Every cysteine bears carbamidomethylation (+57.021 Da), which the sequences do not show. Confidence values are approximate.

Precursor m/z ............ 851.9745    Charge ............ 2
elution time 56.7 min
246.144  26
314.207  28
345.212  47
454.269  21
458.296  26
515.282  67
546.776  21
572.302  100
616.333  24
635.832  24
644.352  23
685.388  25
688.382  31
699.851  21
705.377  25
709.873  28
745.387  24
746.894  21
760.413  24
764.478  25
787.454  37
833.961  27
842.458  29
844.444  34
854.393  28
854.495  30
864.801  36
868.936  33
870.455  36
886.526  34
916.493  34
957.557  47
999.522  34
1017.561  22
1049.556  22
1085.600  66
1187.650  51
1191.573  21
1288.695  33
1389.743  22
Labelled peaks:
* 345.212 = y3
* 458.296 = y4
* 688.382 = y6
* 787.454 = y7
* 886.526 = y8
* 957.557 = y9
* 1187.650 = y11
* 1288.695 = y12
* 1389.743 = y13
* 314.207 = b3
* 916.493 = b9
Peptide call: SLLTTTEAVVTEIPTK [almost certain]
Modified residues: none
Elemental formula: C75H131N17O27
Calculated mass: 1701.9400 Da
Error: -3.3 ppm
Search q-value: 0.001

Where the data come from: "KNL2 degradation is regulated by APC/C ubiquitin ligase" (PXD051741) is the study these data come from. Material from Arabidopsis thaliana was analysed. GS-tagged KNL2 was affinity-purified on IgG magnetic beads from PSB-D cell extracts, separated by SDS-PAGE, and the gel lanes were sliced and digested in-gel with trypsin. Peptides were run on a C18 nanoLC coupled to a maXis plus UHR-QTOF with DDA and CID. The sample: extract: IgG bead affinity purification, in-gel tryptic digest. Proteolysis: trypsin. Instrument | maXis.